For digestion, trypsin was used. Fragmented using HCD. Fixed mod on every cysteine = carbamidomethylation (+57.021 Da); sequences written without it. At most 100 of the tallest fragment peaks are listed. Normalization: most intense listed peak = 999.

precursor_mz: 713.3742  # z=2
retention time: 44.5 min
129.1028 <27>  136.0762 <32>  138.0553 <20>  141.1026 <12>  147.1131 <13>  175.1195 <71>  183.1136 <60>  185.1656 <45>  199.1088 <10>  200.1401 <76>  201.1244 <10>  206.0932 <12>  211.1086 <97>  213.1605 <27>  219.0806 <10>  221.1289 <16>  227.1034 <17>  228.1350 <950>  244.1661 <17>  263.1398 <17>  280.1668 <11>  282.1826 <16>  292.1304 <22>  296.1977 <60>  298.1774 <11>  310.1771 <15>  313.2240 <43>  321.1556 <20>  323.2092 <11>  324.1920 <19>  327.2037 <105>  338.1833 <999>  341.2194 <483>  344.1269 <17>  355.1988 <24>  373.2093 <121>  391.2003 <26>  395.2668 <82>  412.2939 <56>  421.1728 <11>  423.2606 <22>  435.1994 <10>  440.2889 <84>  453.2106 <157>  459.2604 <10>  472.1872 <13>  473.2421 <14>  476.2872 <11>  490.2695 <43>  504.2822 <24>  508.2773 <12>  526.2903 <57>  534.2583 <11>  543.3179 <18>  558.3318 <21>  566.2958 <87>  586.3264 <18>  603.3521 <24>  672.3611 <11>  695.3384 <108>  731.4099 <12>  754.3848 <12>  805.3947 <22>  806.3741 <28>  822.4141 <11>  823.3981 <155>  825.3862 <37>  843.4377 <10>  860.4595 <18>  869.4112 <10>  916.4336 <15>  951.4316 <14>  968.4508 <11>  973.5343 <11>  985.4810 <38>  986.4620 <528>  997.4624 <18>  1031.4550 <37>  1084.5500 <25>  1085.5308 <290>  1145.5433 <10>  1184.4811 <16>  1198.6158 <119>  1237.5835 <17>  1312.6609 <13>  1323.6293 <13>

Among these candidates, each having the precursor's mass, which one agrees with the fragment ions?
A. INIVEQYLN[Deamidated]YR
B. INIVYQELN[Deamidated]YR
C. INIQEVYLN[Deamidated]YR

INIVYQELN[Deamidated]YR, choice B. Matched b and y ions per candidate: 13 for A, 17 for B and 11 for C.

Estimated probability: 99%
Peak annotations: 175.1195: y1, 338.1833: y2, 453.2106: y3, 566.2958: y4, 695.3384: y5, 823.3981: y6, 986.4620: y7, 1085.5308: y8, 1198.6158: y9, 1312.6609: y10, 228.1350: b2, 341.2194: b3, 440.2889: b4, 603.3521: b5, 731.4099: b6, 860.4595: b7, 973.5343: b8, 321.1556: y2-NH3, 435.1994: y3-H2O, 805.3947: y6-H2O, 806.3741: y6-NH3, 968.4508: y7-H2O, 534.2583: y8-H2O++, 211.1086: b2-NH3, 323.2092: b3-H2O, 324.1920: b3-NH3, 423.2606: b4-NH3, 586.3264: b5-NH3, 200.1401: a2, 313.2240: a3, 412.2939: a4, 185.1656: internal-IV-CO, 213.1605: internal-IV, 263.1398: internal-VY, 292.1304: internal-YQ, 327.2037: internal-NIV, 391.2003: internal-VYQ, 421.1728: internal-YQE, 490.2695: internal-NIVY, 504.2822: internal-IVYQ, 136.0762: immonium Y